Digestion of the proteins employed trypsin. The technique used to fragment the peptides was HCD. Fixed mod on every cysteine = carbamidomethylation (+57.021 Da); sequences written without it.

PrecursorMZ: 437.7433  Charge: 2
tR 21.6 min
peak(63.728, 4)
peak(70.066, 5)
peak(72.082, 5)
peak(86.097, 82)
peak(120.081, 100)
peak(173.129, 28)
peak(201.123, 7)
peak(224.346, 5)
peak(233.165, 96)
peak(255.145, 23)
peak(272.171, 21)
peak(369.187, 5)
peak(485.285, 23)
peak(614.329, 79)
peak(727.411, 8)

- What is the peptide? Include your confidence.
  FIEVNPR - 0.99

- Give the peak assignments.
  70.066 imm. P
72.082 imm. V
86.097 imm. L/I
120.081 imm. F
233.165 a2
255.145 y2-NH3
272.171 y2
369.187 y3-NH3
485.285 y4
614.329 y5
727.411 y6

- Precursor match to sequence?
  m/z calculated: 437.7427. Resulting error: +1.4 ppm.